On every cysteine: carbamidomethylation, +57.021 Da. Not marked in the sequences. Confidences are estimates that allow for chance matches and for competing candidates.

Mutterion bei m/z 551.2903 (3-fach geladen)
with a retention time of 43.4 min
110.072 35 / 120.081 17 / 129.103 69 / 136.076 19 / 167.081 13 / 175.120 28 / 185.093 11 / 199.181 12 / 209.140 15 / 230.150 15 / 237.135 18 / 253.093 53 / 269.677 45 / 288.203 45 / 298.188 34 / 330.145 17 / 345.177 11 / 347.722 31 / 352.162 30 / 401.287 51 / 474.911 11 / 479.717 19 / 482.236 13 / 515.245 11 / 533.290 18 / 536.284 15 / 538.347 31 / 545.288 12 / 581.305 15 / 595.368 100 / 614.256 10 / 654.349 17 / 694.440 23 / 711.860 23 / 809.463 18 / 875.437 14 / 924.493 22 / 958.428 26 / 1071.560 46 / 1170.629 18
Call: TKDHVFDN(deam)VGHLIR
Probability correct: 0.99
Modified residues: deamidation on N8
Formula: C73H114N22O22
Precursor mass error: +0.8 ppm
Protein's organism: Homo sapiens
Observed mass: 1650.849 Da
Residues whose order the peaks leave open: T1-K2
Explained peaks:
m/z 110.07: imm(H)
m/z 120.08: imm(F)
m/z 175.12: y1
m/z 209.14: int(HV-CO)
m/z 230.15: b2
m/z 237.14: int(HV)
m/z 253.09: int(DH)
m/z 269.68: y4++
m/z 288.20: y2
m/z 298.19: y5++
m/z 345.18: b3
m/z 347.72: y6++
m/z 352.16: int(DHV)
m/z 401.29: y3
m/z 474.91: y12+++
m/z 479.72: b8++
m/z 482.24: b4
m/z 536.28: y9++
m/z 538.35: y4
m/z 545.29: p-H2O+++
m/z 581.31: b5
m/z 595.37: y5
m/z 654.35: y11++
m/z 694.44: y6
m/z 711.86: y12++
m/z 809.46: y7
m/z 924.49: y8
m/z 958.43: b8
m/z 1071.56: y9
m/z 1170.63: y10

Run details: The sample analysed here came from Homo sapiens. enzyme=trypsin. The data were collected using HCD fragmentation.